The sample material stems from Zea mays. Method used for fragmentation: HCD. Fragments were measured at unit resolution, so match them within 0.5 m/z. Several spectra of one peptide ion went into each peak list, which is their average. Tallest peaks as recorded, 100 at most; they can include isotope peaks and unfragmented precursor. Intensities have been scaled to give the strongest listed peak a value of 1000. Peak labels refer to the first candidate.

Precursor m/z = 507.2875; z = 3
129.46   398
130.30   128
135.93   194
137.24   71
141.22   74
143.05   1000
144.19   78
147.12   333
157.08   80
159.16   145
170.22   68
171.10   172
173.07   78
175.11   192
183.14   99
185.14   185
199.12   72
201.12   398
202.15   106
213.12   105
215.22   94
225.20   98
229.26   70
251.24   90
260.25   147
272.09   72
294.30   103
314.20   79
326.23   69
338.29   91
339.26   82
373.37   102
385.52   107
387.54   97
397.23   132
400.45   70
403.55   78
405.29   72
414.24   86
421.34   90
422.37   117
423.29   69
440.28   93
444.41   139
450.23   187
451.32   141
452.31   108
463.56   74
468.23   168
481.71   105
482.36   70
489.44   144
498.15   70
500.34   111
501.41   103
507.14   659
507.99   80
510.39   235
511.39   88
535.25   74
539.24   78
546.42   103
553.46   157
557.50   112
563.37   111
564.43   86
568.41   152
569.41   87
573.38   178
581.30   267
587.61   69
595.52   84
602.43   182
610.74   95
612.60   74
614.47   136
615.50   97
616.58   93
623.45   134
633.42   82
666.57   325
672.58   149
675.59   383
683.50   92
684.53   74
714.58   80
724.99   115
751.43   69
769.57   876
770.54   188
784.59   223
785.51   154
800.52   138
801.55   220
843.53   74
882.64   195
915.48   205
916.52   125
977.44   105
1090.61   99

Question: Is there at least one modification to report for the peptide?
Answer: None to report.

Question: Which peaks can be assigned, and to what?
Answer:
| m/z | ion |
|---|---|
| 147.12 | y1 +K |
| 260.25 | y2 +L |
| 373.37 | y3 +L |
| 444.41 | y4 +A |
| 573.38 | y5 +E |
| 672.58 | y6 +V |
| 769.57 | y7 +P |
| 385.52 | y7^2 |
| 882.64 | y8 +L |
| 510.39 | y9^2 +H |
| 675.59 | y12^2 +ENS |
| 724.99 | y13^2 +V |
| 171.10 | b2 +AV |
| 414.24 | b4 +EN |
| 751.43 | b7 +SHL |
| 539.24 | b10^2 +PVE |
| 666.57 | y12-18^2 |
| 397.23 | b4-17 |
| 143.05 | a2 |
| 272.09 | a3 |
| 770.54 | y7 M+1 |

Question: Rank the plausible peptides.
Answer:
1. AVENSHLPVEALLK, 0.99

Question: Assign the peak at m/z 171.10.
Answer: The peak at m/z 171.10 is the ion b2, which here means the first 2 residues (AV), charge 1+.

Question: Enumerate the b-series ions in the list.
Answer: b2, b4, b7 and b10.

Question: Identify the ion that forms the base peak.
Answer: Peak at m/z 143.05, assigned a2: the first 2 residues (AV), charge 1+, minus CO.

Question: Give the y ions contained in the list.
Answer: y1, y2, y3, y4, y5, y6, y7, y8, y9, y12 and y13.